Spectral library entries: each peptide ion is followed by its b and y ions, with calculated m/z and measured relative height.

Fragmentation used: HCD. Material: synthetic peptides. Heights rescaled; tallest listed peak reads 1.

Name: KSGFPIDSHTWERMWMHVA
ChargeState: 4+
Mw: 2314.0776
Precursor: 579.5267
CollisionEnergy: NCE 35
[1245.566 0.07] "y9"
[1059.486 0.03] "y8"
[995.459 0.52] "b16++"
[948.438 0.48] "y15++"
[930.444 0.21] "y7"
[929.938 0.17] "b15++"
[899.911 0.17] "y14++"
[843.369 0.45] "y13++"
[836.899 0.07] "b14++"
[832.420 0.14] "b8"
[785.856 0.52] "y12++"
[745.388 0.38] "b7"
[742.340 0.14] "y11++"
[709.661 0.17] "b17+++"
[700.657 0.21] "y17+++"
[681.650 0.07] "y16+++"
[673.810 0.38] "y10++"
[663.975 0.21] "b16+++"
[632.628 0.97] "y15+++"
[630.361 0.07] "b6"
[620.295 0.28] "b15+++"
[600.277 0.03] "y14+++"
[558.268 0.14] "b14+++"
[535.767 0.10] "b10++"
[524.240 0.45] "y12+++"
[517.277 0.38] "b5"
[495.229 0.14] "y11+++"
[485.243 0.10] "b9++"
[457.223 0.14] "y4"
[420.224 0.93] "b4"
[326.182 0.83] "y3"
[273.156 0.03] "b3"
[259.142 0.10] "b5++"
[229.115 0.10] "y4++"
[216.134 0.17] "b2"
[189.123 1.00] "y2"
$$$$

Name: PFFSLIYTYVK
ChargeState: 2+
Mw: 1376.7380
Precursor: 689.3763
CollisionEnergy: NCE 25
[1280.693 0.25] "y10"
[1231.640 0.03] "b10"
[1133.624 1.00] "y9"
[1132.571 0.02] "b9"
[986.556 0.52] "y8"
[969.508 0.04] "b8"
[899.524 0.19] "y7"
[868.460 0.04] "b7"
[786.440 0.37] "y6"
[705.397 0.11] "b6"
[673.356 0.30] "y5"
[640.850 0.02] "y10++"
[592.313 0.15] "b5"
[510.292 0.12] "y4"
[479.229 0.14] "b4"
[409.245 0.06] "y3"
[392.197 0.26] "b3"
[246.181 0.06] "y2"
[245.128 0.93] "b2"
[147.113 0.09] "y1"
$$$$

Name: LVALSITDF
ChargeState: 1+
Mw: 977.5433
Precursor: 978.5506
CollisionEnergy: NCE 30
[813.472 0.01] "b8"
[698.445 0.03] "b7"
[695.361 0.01] "y6"
[597.397 0.03] "b6"
[582.277 0.03] "y5"
[495.245 0.03] "y4"
[484.313 0.26] "b5"
[397.281 0.14] "b4"
[382.161 0.16] "y3"
[284.197 1.00] "b3"
[281.113 0.08] "y2"
[213.160 0.39] "b2"
[166.086 0.05] "y1"
$$$$

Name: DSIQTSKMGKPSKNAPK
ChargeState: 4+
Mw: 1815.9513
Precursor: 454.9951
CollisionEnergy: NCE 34
[1057.582 0.09] "y10"
[926.542 0.15] "y9"
[751.411 0.26] "y14++"
[741.425 0.89] "y7"
[687.382 1.00] "y13++"
[644.373 0.17] "y6"
[636.858 0.37] "y12++"
[593.342 0.24] "y11++"
[567.982 0.11] "y16+++"
[557.341 0.07] "y5"
[538.971 0.37] "y15+++"
[529.295 0.35] "y10++"
[501.277 0.41] "y14+++"
[463.775 0.11] "y9++"
[458.590 0.39] "y13+++"
[429.246 0.15] "y4"
[424.908 0.07] "y12+++"
[371.216 0.89] "y7++"
[353.199 0.02] "y10+++"
[315.203 0.13] "y3"
[244.166 0.52] "y2"
[203.066 0.39] "b2"
[147.113 0.41] "y1"
$$$$

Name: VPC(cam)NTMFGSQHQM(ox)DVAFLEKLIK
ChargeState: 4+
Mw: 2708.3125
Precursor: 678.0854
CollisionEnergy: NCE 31
[1322.739 0.03] "y11"
[1177.088 0.05] "y20++"
[1175.703 0.03] "y10"
[1120.066 0.06] "y19++"
[1069.542 0.13] "y18++"
[1004.022 0.35] "y17++"
[983.916 0.05] "b17++"
[961.608 0.63] "y8"
[930.488 0.37] "y16++"
[910.382 0.27] "b16++"
[901.977 0.05] "y15++"
[890.571 0.79] "y7"
[874.863 0.28] "b15++"
[870.755 0.12] "y22+++"
[838.404 0.07] "y21+++"
[825.329 1.00] "b14++"
[767.815 0.14] "b13++"
[743.503 0.83] "y6"
[725.902 0.05] "y12++"
[703.290 0.30] "b6"
[694.298 0.09] "b12++"
[669.684 0.10] "y17+++"
[630.419 0.70] "y5"
[620.661 0.03] "y16+++"
[572.250 0.34] "b5"
[530.842 0.09] "y9++"
[501.376 0.27] "y4"
[481.308 0.20] "y8++"
[471.202 0.07] "b4"
[445.789 0.43] "y7++"
[373.281 0.19] "y3"
[372.255 0.14] "y6++"
[357.159 0.10] "b3"
[260.197 0.17] "y2"
[197.128 0.23] "b2"
[147.113 0.42] "y1"
$$$$

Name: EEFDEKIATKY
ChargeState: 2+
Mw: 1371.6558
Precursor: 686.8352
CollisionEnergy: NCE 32
[1243.620 0.03] "y10"
[1114.578 0.50] "y9"
[1063.494 0.10] "b9"
[967.509 0.46] "y8"
[962.447 0.18] "b8"
[891.409 0.24] "b7"
[852.483 0.31] "y7"
[778.325 0.04] "b6"
[723.440 0.33] "y6"
[650.230 0.14] "b5"
[622.314 0.09] "y10++"
[596.298 0.20] "b10++"
[595.345 0.30] "y5"
[557.793 0.37] "y9++"
[521.188 0.13] "b4"
[484.258 0.09] "y8++"
[482.261 0.46] "y4"
[426.745 0.06] "y7++"
[411.224 0.33] "y3"
[406.161 0.05] "b3"
[310.176 0.81] "y2"
[259.092 1.00] "b2"
[182.081 0.27] "y1"
$$$$

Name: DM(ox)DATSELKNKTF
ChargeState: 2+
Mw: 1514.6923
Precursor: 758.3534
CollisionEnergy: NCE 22
[1253.637 0.06] "y11"
[1249.573 0.10] "b11"
[1138.610 0.05] "y10"
[1121.478 0.06] "b10"
[1067.573 0.11] "y9"
[1007.435 0.04] "b9"
[966.525 0.13] "y8"
[879.493 0.03] "y7"
[879.340 0.06] "b8"
[766.256 0.05] "b7"
[750.451 0.06] "y6"
[700.840 0.33] "y12++"
[675.814 1.00] "b12++"
[637.367 0.12] "y5"
[627.322 0.09] "y11++"
[625.290 0.42] "b11++"
[569.809 0.09] "y10++"
[550.181 0.09] "b5"
[509.272 0.10] "y4"
[449.134 0.15] "b4"
[395.229 0.05] "y3"
[378.097 0.17] "b3"
[267.134 0.18] "y2"
[263.070 0.09] "b2"
$$$$

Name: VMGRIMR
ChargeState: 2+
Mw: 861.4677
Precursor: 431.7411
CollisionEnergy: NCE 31
[763.407 0.09] "y6"
[688.363 0.31] "b6"
[632.366 0.12] "y5"
[575.345 0.02] "y4"
[557.323 0.12] "b5"
[444.239 0.22] "b4"
[419.243 0.28] "y3"
[382.207 0.31] "y6++"
[316.687 0.14] "y5++"
[306.159 0.09] "y2"
[288.176 0.03] "y4++"
[288.138 0.02] "b3"
[231.116 0.15] "b2"
[175.119 1.00] "y1"
$$$$

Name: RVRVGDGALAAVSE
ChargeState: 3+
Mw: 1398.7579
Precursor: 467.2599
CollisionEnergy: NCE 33
[1066.612 0.02] "b11"
[626.860 0.04] "b13++"
[583.344 0.20] "b12++"
[533.809 1.00] "b11++"
[498.291 0.52] "b10++"
[462.772 0.13] "b9++"
[406.230 0.03] "b8++"
[342.201 0.32] "b6++"
[235.092 0.37] "y2"
[148.060 0.25] "y1"
$$$$